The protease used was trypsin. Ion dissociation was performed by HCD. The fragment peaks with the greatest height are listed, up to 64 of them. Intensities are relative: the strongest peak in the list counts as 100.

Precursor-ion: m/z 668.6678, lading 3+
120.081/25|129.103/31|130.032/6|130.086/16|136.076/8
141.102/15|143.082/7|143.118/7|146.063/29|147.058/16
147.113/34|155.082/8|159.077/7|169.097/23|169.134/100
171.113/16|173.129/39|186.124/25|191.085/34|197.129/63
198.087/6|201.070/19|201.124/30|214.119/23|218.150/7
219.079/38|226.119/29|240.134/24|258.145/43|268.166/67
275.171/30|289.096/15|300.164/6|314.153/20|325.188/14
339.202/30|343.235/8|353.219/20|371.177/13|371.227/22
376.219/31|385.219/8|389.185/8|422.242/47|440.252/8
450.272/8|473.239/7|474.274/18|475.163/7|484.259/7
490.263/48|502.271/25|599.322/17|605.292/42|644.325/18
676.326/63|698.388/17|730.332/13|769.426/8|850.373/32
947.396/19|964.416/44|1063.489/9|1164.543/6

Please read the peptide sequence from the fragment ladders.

The precursor has m/z 668.6678 and charge 3+, which gives a neutral mass of 2002.982 Da.

Beginning at water plus a proton (19.018), read the y ions from the C-terminus:
y1 147.113: +128.095 = K
y2 218.150: +71.037 = A
y3 275.171: +57.021 = G
y4 376.219: +101.048 = T
y5 490.263: +114.044 = N
y6 605.292: +115.029 = D
y7 676.326: +71.034 = A
y? 850.373: +174.047 = a gap consistent with S + S
y? 964.416: +114.043 = N
y? 1063.489: +99.073 = V
y? 1164.543: +101.054 = T
MH+ minus the last y ion: 839.45 = an unresolved gap

b ladder from the N-terminus, baseline proton = 1.007:
b2 219.079: +218.072 = possibly A + M(+15.99), or M + S (order not shown)
b4 389.185: +170.106 = possibly A + V, or G + L/I (order not shown)
b5 502.271: +113.086 = L/I
b6 599.322: +97.051 = P
b7 698.388: +99.066 = V
b8 769.426: +71.038 = A

b 769.426 plus y 1164.543 differs from the neutral mass plus two protons by 71.03 = A

Sequence with mass gaps: <218.072><170.106>LPVAATVN<174.047>ADNTGAK. Each L may be isoleucine.

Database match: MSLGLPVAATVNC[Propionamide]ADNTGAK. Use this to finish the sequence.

MS accounts for the 218.072 gap (calc. 218.073).
LG accounts for the 170.106 gap (calc. 170.106).
C[Propionamide] accounts for the 174.047 gap (calc. 174.046).
Its calculated mass is 2002.982 Da, and the precursor gives 2002.982.

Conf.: 90%
Peak labels: int PV-CO 169.13, int GLP 268.17, int PV 197.13, y7 676.33, y5 490.26, y9 964.42, y3-NH3 258.15, y6 605.29, b2 219.08, a2 191.09, y1 147.11, y8 850.37, y1-H2O 129.10, y4 376.22, int PVAA 339.20, y3 275.17, y2-NH3 201.12, int VN-CO 186.12, b5 502.27, int VN 214.12, int SLGL 371.23, b3-H2O 314.15, y9-NH3 947.40, b2-H2O 201.07, a5 474.27, b6 599.32, b7 698.39, int LG 171.11, y1-NH3 130.09, int NC[Propionamide] 289.10, b4-H2O 371.18, y10 1063.49, b8 769.43, b4 389.19, int PVAAT 440.25, int AA 143.08, y2 218.15, int LG-CO 143.12, y5-NH3 473.24, int TG 159.08, b5-H2O 484.26, int NC[Propionamide]AD 475.16, y11 1164.54